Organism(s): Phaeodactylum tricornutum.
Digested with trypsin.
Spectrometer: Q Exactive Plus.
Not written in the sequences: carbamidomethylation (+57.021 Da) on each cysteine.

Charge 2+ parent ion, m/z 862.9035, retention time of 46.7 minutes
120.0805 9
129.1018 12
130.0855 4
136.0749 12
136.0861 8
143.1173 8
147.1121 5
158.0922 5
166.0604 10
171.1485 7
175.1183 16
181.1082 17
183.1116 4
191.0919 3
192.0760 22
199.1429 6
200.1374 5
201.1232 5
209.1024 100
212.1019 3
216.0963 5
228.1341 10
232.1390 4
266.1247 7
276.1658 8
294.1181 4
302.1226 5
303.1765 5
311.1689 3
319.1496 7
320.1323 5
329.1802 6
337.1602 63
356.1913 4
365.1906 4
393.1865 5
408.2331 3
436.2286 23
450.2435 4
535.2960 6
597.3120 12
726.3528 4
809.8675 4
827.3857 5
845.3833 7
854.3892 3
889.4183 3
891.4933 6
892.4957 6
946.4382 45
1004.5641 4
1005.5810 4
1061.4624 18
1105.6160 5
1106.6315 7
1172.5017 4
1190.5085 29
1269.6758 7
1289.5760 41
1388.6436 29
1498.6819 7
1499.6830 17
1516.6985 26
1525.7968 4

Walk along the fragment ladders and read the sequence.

The neutral mass is 1723.792 Da for the 2+ precursor at m/z 862.9035.

y series, C-terminal residue first, counted from water plus a proton (19.018):
y1 175.1183: +156.1005 = R
y2 232.1390: +57.0207 = G
y3 303.1765: +71.0375 = A
y4 450.2435: +147.0670 = F
y5 597.3120: +147.0685 = F
y6 726.3528: +129.0408 = E
y7 889.4183: +163.0655 = Y
y8 946.4382: +57.0199 = G
y9 1061.4624: +115.0242 = D
y10 1190.5085: +129.0461 = E
y11 1289.5760: +99.0675 = V
y12 1388.6436: +99.0676 = V
y13 1516.6985: +128.0549 = Q
Gap between the last y ion and the whole peptide (MH+): 208.10 = perhaps A + H (order unknown)

In the b series, reading runs from the N-terminus and begins at a proton (1.007):
b2 209.1024: +208.0951 = perhaps A + H (order unknown)
b3 337.1602: +128.0578 = Q
b4 436.2286: +99.0684 = V
b5 535.2960: +99.0674 = V

Together the steps give <208.0951>QVVEDGYEFFAGR, with each open stretch written as its mass.

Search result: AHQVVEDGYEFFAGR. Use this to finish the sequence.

208.0951: AH, 208.096 by calculation
Calculated mass 1723.795 Da; observed 1723.792 Da.

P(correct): 99%
Peak labels:
- imm F, 120.0805
- imm Y, 136.0749
- y1-NH3, 158.0922
- int. VV-CO, 171.1485
- y1, 175.1183
- a2, 181.1082
- b2-H2O, 191.0919
- int. VV, 199.1429
- int. QV-CO, 200.1374
- b2, 209.1024
- int. QV, 228.1341
- y2, 232.1390
- int. HQ, 266.1247
- y3, 303.1765
- b3-H2O, 319.1496
- b3-NH3, 320.1323
- b3, 337.1602
- int. HQV, 365.1906
- a4, 408.2331
- b4, 436.2286
- y4, 450.2435
- b5, 535.2960
- y5, 597.3120
- y6, 726.3528
- y14++, 827.3857
- precursor-NH3++, 854.3892
- y7, 889.4183
- y8, 946.4382
- y9, 1061.4624
- y10-H2O, 1172.5017
- y10, 1190.5085
- y11, 1289.5760
- y12, 1388.6436
- y13-H2O, 1498.6819
- y13-NH3, 1499.6830
- y13, 1516.6985